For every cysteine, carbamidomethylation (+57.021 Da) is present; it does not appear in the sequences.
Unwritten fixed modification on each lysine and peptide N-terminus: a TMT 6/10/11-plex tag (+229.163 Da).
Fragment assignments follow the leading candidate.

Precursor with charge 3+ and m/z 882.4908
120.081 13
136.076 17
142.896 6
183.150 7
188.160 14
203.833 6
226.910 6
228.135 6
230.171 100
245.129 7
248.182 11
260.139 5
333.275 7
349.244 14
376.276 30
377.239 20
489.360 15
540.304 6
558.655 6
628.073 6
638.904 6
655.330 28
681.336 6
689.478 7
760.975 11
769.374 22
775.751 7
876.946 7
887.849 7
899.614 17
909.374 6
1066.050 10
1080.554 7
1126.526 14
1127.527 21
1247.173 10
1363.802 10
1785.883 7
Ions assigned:
y(1): 376.276
y(2): 489.360
y(4): 689.478
y(6): 899.614
b(1): 377.239
b(2): 540.304
b(3): 655.330
b(4): 769.374
b(7): 1126.526
a(1): 349.244
int(NI): 228.135
immonium F: 120.081
immonium Y: 136.076
whole tag: 230.171
Putative peptide: FYDNIEDMIGYRPLSLIK
Certainty: 99%
Molecular formula: C117[13C]8H195N25[15N]2O33S
Calculated mass: 2644.4340 Da
Mass error: +6.2 ppm
Intensity explained: 61%
Cleavages seen: 9 of 17
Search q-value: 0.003
Measured neutral mass: 2644.451 Da

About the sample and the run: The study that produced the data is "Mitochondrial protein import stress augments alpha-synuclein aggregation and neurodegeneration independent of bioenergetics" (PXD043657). Sample from Mus musculus. Sample conditions: material: spinal cord, Triton X-100 insoluble fraction; extract: 0.5% Triton X-100 insoluble fraction. Peptides were produced with trypsin as the protease. Analysis was carried out on Orbitrap Fusion Lumos.